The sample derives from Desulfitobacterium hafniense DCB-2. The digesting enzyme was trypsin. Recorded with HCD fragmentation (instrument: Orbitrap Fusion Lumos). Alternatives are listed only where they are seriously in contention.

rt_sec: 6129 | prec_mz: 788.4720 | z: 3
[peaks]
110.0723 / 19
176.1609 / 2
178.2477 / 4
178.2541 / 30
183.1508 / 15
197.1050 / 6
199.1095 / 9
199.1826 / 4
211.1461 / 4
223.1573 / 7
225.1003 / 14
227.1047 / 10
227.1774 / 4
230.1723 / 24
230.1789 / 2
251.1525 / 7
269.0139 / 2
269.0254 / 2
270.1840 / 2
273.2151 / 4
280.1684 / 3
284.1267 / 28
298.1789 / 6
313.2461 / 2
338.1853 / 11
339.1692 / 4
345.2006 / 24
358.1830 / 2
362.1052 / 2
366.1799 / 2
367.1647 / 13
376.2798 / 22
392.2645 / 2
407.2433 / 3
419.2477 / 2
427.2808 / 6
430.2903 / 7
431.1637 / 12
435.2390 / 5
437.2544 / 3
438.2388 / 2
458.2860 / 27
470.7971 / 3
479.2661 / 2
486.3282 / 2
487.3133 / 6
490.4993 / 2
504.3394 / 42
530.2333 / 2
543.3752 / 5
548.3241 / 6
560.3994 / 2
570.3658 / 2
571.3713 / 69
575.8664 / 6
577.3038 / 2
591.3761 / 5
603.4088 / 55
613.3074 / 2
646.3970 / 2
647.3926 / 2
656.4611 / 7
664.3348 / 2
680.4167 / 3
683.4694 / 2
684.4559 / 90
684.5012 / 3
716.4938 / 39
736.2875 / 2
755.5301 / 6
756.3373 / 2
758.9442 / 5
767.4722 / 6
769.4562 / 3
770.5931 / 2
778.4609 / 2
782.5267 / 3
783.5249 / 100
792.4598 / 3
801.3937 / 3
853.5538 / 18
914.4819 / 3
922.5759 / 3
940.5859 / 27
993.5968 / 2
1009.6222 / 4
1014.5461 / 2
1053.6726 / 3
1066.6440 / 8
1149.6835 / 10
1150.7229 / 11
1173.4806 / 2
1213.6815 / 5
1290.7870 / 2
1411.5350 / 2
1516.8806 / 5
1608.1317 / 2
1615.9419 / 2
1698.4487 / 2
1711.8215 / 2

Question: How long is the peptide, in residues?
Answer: Residues: 17.

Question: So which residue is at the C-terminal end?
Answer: K (lysine).

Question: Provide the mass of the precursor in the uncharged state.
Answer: Neutral mass = 3 × (m/z − 1.00728) = 2362.394 Da.

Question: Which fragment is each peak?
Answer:
376.2798 → y1 +K[TMT6plex]
504.3394 → y2 +Q
603.4088 → y3 +V
716.4938 → y4 +L
853.5538 → y5 +H
427.2808 → y5(2+)
940.5859 → y6 +S
470.7971 → y6(2+)
1053.6726 → y7 +I
1150.7229 → y8 +P
575.8664 → y8(2+)
345.2006 → b1 +[TMT6plex]-D
458.2860 → b2 +I
571.3713 → b3 +L
684.4559 → b4 +I
783.5249 → b5 +V
1009.6222 → b7 +PE
1066.6440 → b8 +G
1213.6815 → b9 +M[Oxidation]
486.3282 → y2-18
487.3133 → y2-17
922.5759 → y6-18
1290.7870 → y10-64
1516.8806 → y12-64
1149.6835 → b9-64
430.2903 → a2
543.3752 → a3
656.4611 → a4
755.5301 → a5
183.1508 → int PI-28
197.1050 → int SH-28
199.1095 → int PE-28
199.1826 → int IL-28
211.1461 → int PI
223.1573 → int HL-28
225.1003 → int SH
227.1047 → int PE
227.1774 → int IL
251.1525 → int HL
280.1684 → int PIS-18
284.1267 → int PEG
298.1789 → int PIS
338.1853 → int ISH
358.1830 → int M[Oxidation]PI
431.1637 → int PEGM[Oxidation]
435.2390 → int PISH
437.2544 → int SHLV
548.3241 → int PISHL
647.3926 → int PISHLV
110.0723 → imm H
230.1723 → intact tag

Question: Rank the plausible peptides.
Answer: [TMT6plex]-DILIVPEGM[Oxidation]PISHLVQK[TMT6plex] [secure]

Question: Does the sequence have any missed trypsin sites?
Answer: The peptide contains none.